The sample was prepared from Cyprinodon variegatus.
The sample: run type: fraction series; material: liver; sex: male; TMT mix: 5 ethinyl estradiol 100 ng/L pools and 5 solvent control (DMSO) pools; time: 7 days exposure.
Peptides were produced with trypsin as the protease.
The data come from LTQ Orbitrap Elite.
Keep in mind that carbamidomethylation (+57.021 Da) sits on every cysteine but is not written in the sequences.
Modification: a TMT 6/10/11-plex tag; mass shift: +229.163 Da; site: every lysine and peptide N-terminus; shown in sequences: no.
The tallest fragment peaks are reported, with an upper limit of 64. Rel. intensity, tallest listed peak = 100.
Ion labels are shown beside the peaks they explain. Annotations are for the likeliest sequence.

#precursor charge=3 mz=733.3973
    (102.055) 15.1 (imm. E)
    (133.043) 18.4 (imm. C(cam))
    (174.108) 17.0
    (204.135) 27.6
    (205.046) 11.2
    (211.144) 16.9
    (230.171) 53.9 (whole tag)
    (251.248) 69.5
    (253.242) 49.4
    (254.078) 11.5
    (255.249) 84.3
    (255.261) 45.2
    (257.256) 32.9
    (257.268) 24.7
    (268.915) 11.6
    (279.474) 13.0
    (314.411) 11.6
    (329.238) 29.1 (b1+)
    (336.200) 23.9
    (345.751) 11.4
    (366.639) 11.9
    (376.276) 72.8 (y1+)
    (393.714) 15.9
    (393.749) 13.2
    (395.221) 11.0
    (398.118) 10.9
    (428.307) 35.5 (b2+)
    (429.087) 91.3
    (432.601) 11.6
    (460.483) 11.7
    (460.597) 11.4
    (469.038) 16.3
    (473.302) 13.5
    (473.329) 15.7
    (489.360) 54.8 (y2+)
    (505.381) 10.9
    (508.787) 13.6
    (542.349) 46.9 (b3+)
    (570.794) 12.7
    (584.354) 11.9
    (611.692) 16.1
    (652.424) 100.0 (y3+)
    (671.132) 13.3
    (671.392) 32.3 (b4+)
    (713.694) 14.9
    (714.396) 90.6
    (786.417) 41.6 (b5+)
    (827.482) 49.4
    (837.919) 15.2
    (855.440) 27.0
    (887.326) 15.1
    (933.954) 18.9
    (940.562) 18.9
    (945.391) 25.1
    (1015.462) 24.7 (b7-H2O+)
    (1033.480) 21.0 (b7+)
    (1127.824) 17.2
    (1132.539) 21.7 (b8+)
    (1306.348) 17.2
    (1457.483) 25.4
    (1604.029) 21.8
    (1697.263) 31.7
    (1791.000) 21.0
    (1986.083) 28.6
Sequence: VVNEDCSVISDVYIK (99%)
Mods: only the fixed ones; Chemical formula: C91[13C]8H162N20[15N]2O31S; Precursor error: -0.2 ppm; Matched intensity: 32%; Source protein: Dihydropyrimidinase (A0A3Q2CQB2); Species: Cyprinodon variegatus